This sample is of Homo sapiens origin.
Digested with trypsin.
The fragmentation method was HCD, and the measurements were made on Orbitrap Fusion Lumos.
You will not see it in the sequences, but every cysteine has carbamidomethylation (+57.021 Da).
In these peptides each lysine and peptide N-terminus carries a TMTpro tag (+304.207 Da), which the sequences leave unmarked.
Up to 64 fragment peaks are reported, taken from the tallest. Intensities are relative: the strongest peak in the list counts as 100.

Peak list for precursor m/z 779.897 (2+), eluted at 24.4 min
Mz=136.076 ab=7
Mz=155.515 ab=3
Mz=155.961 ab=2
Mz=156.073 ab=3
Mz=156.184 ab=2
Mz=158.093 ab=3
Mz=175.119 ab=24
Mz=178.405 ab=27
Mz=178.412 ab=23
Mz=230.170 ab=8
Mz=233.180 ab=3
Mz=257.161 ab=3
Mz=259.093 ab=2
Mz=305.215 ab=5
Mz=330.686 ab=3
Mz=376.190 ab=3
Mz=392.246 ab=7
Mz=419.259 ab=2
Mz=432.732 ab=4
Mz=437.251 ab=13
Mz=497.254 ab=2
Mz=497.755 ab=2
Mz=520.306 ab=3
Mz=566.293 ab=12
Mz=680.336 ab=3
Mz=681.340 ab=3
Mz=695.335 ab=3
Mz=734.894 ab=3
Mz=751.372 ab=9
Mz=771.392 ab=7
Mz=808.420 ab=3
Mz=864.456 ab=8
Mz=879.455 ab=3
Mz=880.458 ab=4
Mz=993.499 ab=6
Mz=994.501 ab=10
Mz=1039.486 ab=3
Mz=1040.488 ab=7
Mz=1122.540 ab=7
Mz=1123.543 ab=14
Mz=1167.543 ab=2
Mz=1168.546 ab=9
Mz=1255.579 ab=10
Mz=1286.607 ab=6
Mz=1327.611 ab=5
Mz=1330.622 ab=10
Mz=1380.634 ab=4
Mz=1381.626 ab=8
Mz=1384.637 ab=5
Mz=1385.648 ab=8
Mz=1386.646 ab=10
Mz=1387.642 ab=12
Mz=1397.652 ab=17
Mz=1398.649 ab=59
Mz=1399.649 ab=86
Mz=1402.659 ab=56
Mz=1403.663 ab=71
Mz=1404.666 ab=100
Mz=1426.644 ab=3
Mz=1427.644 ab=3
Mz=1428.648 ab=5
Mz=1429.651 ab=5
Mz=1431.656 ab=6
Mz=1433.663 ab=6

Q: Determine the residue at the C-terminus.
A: Arginine, R.

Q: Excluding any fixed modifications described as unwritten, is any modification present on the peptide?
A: No, none to report.

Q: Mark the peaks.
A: 175.119 is y1 | 437.251 is y3 | 566.293 is y4 | 695.335 is y5 | 808.420 is y6 | 879.455 is y7 | 1039.486 is y8 | 1167.543 is y9 | 392.246 is b1 | 520.306 is b2 | 680.336 is b3 | 751.372 is b4 | 864.456 is b5 | 993.499 is b6 | 1122.540 is b7 | 158.093 is y1-NH3 | 257.161 is y2-NH3 | 136.076 is imm. Y | 305.215 is whole tag

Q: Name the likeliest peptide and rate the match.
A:
* SQCALEEYVR (99%)

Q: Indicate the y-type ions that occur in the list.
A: y1, y3, y4, y5, y6, y7, y8 and y9.

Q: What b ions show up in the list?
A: b1, b2, b3, b4, b5, b6 and b7.

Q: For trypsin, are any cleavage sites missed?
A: No missed sites.